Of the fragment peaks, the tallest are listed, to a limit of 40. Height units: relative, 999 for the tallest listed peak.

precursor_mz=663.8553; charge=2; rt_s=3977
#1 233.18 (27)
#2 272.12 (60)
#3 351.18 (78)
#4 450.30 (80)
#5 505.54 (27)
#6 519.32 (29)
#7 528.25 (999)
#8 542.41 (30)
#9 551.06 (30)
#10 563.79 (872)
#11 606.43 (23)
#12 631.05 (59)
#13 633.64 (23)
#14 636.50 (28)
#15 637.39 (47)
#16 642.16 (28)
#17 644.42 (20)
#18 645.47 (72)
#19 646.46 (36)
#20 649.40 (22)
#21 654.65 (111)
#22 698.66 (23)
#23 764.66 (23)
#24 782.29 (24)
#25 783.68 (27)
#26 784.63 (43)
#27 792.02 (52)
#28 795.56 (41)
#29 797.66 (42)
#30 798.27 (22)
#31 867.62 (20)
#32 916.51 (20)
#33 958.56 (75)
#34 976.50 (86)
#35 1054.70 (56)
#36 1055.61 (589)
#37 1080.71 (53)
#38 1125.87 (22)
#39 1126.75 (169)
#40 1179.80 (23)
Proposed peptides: {"SIAPYETDVPVK[+8.0142]": "almost certain"}
Theoretical neutral mass: 1325.6958 Da; Mass error: +0.2 ppm; Explained intensity: 74%; Cleavages seen: 5 of 11; From protein: ABC transporter, substrate-binding protein (NWMN_0173, A0A0H3KDN6); Residues the ladder does not order: S1-I2, P4-Y5, E6-D8, P10-K12
Fragment annotation:
b3 272.12
y4 450.30
y9²⁺ 528.25
y10²⁺ 563.79
y6-NH3 649.40
parent-H2O²⁺ 654.65
y7 795.56
b9 976.50
y9 1055.61
y10 1126.75

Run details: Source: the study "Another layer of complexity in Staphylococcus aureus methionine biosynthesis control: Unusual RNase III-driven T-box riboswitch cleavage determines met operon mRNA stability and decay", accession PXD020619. The biological source of the sample is Staphylococcus aureus subsp. aureus str. Newman. Cleaved with trypsin. Ions fragmented via CID. Low-resolution MS/MS; allow 0.5 m/z on fragment masses.